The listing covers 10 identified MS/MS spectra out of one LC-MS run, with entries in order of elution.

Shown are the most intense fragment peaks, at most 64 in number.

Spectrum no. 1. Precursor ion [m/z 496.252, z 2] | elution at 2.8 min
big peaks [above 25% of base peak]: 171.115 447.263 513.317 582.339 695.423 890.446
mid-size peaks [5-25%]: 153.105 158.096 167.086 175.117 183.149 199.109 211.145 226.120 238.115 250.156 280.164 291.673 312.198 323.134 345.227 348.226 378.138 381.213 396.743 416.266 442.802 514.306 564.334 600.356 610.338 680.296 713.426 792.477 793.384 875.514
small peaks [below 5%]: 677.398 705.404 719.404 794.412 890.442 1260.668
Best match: TPLS(ph)PAGLR
Certainty: 99%
Calculated mass: 990.4899 Da
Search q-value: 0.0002
Identified fragments:
| m/z | ion |
|---|---|
| 175.117 | y1 |
| 345.227 | y3 |
| 416.266 | y4 |
| 513.317 | y5 |
| 793.384 | y7 |
| 890.446 | y8 |
| 199.109 | b2 |
| 312.198 | b3 |
| 158.096 | y1-NH3 |
| 582.339 | y6-H3PO4 |
| 291.673 | y6-H3PO4++ |
| 695.423 | y7-H3PO4 |
| 792.477 | y8-H3PO4 |
| 396.743 | y8-H3PO4++ |
| 381.213 | b4-H3PO4 |
| 719.404 | b8-H3PO4 |
| 171.115 | a2 |
| 447.263 | precursor-H3PO4++ |
| 183.149 | int PL-CO |
| 211.145 | int PL |
| 226.120 | int PAG |

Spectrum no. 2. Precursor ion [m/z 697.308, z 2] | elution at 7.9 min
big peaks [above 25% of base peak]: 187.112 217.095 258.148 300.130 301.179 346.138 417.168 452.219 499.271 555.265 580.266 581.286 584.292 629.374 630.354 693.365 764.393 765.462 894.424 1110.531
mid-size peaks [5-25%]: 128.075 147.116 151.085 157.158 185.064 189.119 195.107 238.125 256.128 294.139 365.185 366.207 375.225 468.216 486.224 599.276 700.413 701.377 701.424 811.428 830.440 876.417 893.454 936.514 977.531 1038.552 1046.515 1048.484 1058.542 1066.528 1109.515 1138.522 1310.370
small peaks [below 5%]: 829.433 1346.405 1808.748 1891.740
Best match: VSS(ph)FEALQSAM(ox)K
Certainty: 98%
Calculated mass: 1392.5996 Da
Identified fragments:
| m/z | ion |
|---|---|
| 365.185 | y3 |
| 452.219 | y4 |
| 580.266 | y5 |
| 693.365 | y6 |
| 764.393 | y7 |
| 893.454 | y8 |
| 876.417 | y8-NH3 |
| 1109.515 | y10-H3PO4 |
| 555.265 | y10-H3PO4++ |
| 256.128 | b3-H3PO4 |

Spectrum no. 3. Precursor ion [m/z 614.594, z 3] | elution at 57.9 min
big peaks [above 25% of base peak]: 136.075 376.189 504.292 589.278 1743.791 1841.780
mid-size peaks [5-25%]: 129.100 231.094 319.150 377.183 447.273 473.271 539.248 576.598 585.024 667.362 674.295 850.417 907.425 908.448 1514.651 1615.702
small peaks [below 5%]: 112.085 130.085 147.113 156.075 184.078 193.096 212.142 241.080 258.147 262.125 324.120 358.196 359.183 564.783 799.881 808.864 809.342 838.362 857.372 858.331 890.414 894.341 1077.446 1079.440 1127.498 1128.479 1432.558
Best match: KTEEEGYGGS(ph)GYGSGRK
Certainty: 98%
Calculated mass: 1840.7629 Da
Identified fragments:
| m/z | ion |
|---|---|
| 147.113 | y1 |
| 447.273 | y4 |
| 504.292 | y5 |
| 667.362 | y6 |
| 674.295 | b6 |
| 130.085 | y1-NH3 |
| 850.417 | y9-H3PO4 |
| 907.425 | y10-H3PO4 |
| 1514.651 | y15-H3PO4 |
| 1615.702 | y16-H3PO4 |
| 212.142 | b2-H2O |
| 1077.446 | b11-H3PO4 |
| 1841.780 | precursor |
| 136.075 | immonium Y |

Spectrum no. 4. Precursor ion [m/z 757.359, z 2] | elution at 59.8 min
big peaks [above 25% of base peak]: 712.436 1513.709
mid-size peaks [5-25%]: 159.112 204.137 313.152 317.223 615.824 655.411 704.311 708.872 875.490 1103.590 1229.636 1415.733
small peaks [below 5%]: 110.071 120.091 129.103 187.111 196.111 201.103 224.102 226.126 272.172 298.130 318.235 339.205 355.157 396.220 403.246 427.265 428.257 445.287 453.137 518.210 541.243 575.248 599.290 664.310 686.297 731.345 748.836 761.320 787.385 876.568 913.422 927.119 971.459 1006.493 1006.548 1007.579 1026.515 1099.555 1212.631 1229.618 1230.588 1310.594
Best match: SVGS(ph)PMYGPLQIGK
Certainty: 99%
Calculated mass: 1512.7048 Da
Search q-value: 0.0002
Identified fragments:
| m/z | ion |
|---|---|
| 204.137 | y2 |
| 317.223 | y3 |
| 655.411 | y6 |
| 712.436 | y7 |
| 875.490 | y8 |
| 1006.548 | y9 |
| 1103.590 | y10 |
| 664.310 | y12++ |
| 187.111 | b2 |
| 1310.594 | b12 |
| 129.103 | y1-H2O |
| 427.265 | y4-H2O |
| 428.257 | y4-NH3 |
| 1229.636 | y12-H3PO4 |
| 313.152 | b4-H3PO4 |
| 541.243 | b6-H3PO4 |
| 704.311 | b7-H3PO4 |
| 761.320 | b8-H3PO4 |
| 971.459 | b10-H3PO4 |
| 1212.631 | b12-H3PO4 |
| 159.112 | a2 |
| 748.836 | precursor-NH3++ |
| 1513.709 | precursor |
| 339.205 | int PLQ |

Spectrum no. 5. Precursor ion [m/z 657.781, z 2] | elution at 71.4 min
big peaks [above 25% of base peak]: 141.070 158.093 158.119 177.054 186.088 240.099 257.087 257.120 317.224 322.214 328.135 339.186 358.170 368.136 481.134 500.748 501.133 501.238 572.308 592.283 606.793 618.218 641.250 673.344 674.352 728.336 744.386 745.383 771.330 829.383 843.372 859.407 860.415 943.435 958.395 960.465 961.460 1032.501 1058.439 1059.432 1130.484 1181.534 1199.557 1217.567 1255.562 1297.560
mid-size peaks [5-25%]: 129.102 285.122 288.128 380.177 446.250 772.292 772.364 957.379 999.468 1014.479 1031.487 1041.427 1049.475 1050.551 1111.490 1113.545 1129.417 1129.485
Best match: NAATDATGS(ph)EGLK
Certainty: 90%
Other possibilities: NAATDAT(ph)GSEGLK, 10%
The fragments leave the site open.
Calculated mass: 1313.5500 Da
Identified fragments, assuming the first:
| m/z | ion |
|---|---|
| 317.224 | y3 |
| 771.330 | y7 |
| 957.379 | y9 |
| 1058.439 | y10 |
| 1129.485 | y11 |
| 186.088 | b2 |
| 257.120 | b3 |
| 358.170 | b4 |
| 129.102 | y1-H2O |
| 572.308 | y6-H3PO4 |
| 673.344 | y7-H3PO4 |
| 744.386 | y8-H3PO4 |
| 859.407 | y9-H3PO4 |
| 960.465 | y10-H3PO4 |
| 1041.427 | y10-NH3 |
| 1031.487 | y11-H3PO4 |
| 240.099 | b3-NH3 |
| 158.093 | a2 |

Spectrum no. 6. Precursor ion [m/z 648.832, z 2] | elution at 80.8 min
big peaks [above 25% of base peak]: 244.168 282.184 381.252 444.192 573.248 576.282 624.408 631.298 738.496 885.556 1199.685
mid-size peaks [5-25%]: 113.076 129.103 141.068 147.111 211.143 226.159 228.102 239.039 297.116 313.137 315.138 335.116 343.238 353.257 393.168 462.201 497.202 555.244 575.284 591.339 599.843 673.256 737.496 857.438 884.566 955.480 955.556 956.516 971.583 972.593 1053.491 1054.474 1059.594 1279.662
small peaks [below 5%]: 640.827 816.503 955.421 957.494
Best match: S(ph)ASSFIPLAVPK
Certainty: 95%
Calculated mass: 1295.6527 Da
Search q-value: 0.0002
Identified fragments:
| m/z | ion |
|---|---|
| 147.111 | y1 |
| 244.168 | y2 |
| 343.238 | y3 |
| 624.408 | y6 |
| 737.496 | y7 |
| 884.566 | y8 |
| 971.583 | y9 |
| 239.039 | b2 |
| 673.256 | b6 |
| 1053.491 | b10 |
| 129.103 | y1-H2O |
| 141.068 | b2-H3PO4 |
| 228.102 | b3-H3PO4 |
| 462.201 | b5-H3PO4 |
| 575.284 | b6-H3PO4 |
| 599.843 | precursor-H3PO4++ |

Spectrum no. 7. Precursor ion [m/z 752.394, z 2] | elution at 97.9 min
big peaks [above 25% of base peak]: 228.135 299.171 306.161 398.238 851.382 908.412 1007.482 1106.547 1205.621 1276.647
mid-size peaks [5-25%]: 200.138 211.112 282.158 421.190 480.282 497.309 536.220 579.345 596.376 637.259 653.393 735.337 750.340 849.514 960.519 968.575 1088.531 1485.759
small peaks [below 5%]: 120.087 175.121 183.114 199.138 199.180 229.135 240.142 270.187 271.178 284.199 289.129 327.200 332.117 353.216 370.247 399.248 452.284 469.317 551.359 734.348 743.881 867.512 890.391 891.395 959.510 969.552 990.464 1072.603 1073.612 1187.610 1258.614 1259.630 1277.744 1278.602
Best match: NIAVVVGTITDDMR
Certainty: 99%
Calculated mass: 1502.7763 Da
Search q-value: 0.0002
Identified fragments:
| m/z | ion |
|---|---|
| 175.121 | y1 |
| 306.161 | y2 |
| 421.190 | y3 |
| 536.220 | y4 |
| 637.259 | y5 |
| 750.340 | y6 |
| 851.382 | y7 |
| 908.412 | y8 |
| 1007.482 | y9 |
| 1106.547 | y10 |
| 1205.621 | y11 |
| 1276.647 | y12 |
| 228.135 | b2 |
| 299.171 | b3 |
| 398.238 | b4 |
| 497.309 | b5 |
| 596.376 | b6 |
| 653.393 | b7 |
| 968.575 | b10 |
| 289.129 | y2-NH3 |
| 890.391 | y8-H2O |
| 891.395 | y8-NH3 |
| 990.464 | y9-NH3 |
| 1088.531 | y10-H2O |
| 1187.610 | y11-H2O |
| 1259.630 | y12-NH3 |
| 211.112 | b2-NH3 |
| 480.282 | b5-NH3 |
| 579.345 | b6-NH3 |
| 849.514 | b9-H2O |
| 200.138 | a2 |
| 271.178 | a3 |
| 370.247 | a4 |
| 743.881 | precursor-NH3++ |
| 284.199 | int IAV |

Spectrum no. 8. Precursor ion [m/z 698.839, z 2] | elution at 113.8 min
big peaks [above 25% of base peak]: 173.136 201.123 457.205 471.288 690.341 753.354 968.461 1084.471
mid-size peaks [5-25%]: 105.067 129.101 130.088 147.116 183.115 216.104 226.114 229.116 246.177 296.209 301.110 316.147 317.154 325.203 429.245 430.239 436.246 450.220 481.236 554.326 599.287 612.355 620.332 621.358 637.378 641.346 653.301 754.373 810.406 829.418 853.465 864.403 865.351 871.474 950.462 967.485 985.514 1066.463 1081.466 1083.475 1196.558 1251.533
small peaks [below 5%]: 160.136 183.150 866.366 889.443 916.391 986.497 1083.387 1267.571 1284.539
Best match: LSLDSQTT(ph)PQVK
Certainty: 95%
Calculated mass: 1395.6647 Da
Identified fragments:
| m/z | ion |
|---|---|
| 246.177 | y2 |
| 471.288 | y4 |
| 753.354 | y6 |
| 968.461 | y8 |
| 1083.475 | y9 |
| 1196.558 | y10 |
| 201.123 | b2 |
| 129.101 | y1-H2O |
| 130.088 | y1-NH3 |
| 554.326 | y5-H3PO4 |
| 864.403 | y7-NH3 |
| 985.514 | y9-H3PO4 |
| 1066.463 | y9-NH3 |
| 183.115 | b2-H2O |

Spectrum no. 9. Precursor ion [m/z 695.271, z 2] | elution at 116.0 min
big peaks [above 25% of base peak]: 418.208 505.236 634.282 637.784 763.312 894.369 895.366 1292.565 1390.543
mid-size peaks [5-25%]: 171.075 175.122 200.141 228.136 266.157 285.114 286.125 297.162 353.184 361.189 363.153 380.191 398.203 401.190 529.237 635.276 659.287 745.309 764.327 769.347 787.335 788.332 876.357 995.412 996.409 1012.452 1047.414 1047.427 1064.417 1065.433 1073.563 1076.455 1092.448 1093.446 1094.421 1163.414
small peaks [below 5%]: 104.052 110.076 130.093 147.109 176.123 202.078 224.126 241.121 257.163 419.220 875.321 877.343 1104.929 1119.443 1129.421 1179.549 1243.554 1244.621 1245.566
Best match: GGLS(ph)TMEESGGER
Certainty: 98%
Calculated mass: 1388.5279 Da
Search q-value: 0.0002
Identified fragments:
| m/z | ion |
|---|---|
| 175.122 | y1 |
| 361.189 | y3 |
| 418.208 | y4 |
| 505.236 | y5 |
| 634.282 | y6 |
| 763.312 | y7 |
| 894.369 | y8 |
| 995.412 | y9 |
| 228.136 | b3 |
| 745.309 | y7-H2O |
| 876.357 | y8-H2O |
| 877.343 | y8-NH3 |
| 1064.417 | y10-H3PO4 |
| 297.162 | b4-H3PO4 |
| 398.203 | b5-H3PO4 |
| 529.237 | b6-H3PO4 |
| 787.335 | b8-H3PO4 |
| 200.141 | a3 |
| 104.052 | immonium M |

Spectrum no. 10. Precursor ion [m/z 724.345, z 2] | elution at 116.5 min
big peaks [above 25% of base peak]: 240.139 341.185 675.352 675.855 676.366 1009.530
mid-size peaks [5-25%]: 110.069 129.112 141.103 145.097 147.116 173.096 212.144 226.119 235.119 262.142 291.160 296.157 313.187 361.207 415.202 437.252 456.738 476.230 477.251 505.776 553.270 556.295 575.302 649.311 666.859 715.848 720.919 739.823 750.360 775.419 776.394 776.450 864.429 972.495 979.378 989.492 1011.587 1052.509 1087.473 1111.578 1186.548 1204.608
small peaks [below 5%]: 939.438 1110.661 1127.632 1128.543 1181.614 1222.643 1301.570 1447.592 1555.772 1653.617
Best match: S(ph)VATPHSIVDVDK
Certainty: 98%
Calculated mass: 1446.6756 Da
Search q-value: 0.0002
Identified fragments:
| m/z | ion |
|---|---|
| 262.142 | y2 |
| 361.207 | y3 |
| 476.230 | y4 |
| 575.302 | y5 |
| 775.419 | y7 |
| 456.738 | y8++ |
| 1009.530 | y9 |
| 1181.614 | y11 |
| 1087.473 | b10 |
| 1186.548 | b11 |
| 1301.570 | b12 |
| 341.185 | b4-H3PO4 |
| 989.492 | b10-H3PO4 |
| 675.352 | precursor-H3PO4++ |
| 437.252 | int HSIV |
| 110.069 | immonium H |

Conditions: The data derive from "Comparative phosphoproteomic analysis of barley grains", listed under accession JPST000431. Sample details: organism: Hordeum vulgare; material: seed embryo; extract: phosphopeptide enrichment (HAMMOC). The protease here was trypsin. The instrument used was TripleTOF 5600.